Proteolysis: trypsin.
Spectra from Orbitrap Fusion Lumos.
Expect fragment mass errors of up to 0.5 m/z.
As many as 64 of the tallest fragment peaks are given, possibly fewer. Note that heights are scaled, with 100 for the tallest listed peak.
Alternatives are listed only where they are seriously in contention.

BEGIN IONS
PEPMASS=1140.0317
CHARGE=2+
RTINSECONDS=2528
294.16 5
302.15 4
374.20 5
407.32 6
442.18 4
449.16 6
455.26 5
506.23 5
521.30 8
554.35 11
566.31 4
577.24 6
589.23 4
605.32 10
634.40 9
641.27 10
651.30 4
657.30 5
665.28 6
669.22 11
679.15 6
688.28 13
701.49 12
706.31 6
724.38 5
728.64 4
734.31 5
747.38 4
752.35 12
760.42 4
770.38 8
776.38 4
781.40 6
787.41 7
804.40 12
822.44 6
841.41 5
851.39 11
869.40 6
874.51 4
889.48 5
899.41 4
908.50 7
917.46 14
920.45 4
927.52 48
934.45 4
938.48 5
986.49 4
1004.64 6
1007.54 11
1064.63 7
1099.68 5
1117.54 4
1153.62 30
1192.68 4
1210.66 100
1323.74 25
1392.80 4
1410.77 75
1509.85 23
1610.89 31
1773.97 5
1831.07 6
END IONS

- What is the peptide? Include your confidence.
  ADDM[+15.9949]GYTVSIGPEPEFFLFK
Assignment confidence: 0.99
Other contenders: none

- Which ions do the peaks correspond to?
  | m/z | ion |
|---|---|
| 294.16 | y2 |
| 302.15 | b3 |
| 407.32 | y3 |
| 449.16 | b4 |
| 506.23 | b5 |
| 554.35 | y4 |
| 641.27 | a6 |
| 651.30 | b6-H2O |
| 669.22 | b6 |
| 701.49 | y5 |
| 752.35 | b7-H2O |
| 770.38 | b7 |
| 841.41 | a8 |
| 851.39 | b8-H2O |
| 869.40 | b8 |
| 927.52 | y7 |
| 938.48 | b9-H2O |
| 1153.62 | y9 |
| 1192.68 | y10-H2O |
| 1210.66 | y10 |
| 1323.74 | y11 |
| 1392.80 | y12-H2O |
| 1410.77 | y12 |
| 1509.85 | y13 |
| 1610.89 | y14 |
| 1773.97 | y15 |
| 1831.07 | y16 |

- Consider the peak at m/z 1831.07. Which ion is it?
  The m/z 1831.07 peak is y16, meaning the last 16 residues (GYTVSIGPEPEFFLFK), charge 1+.

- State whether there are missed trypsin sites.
  There are none.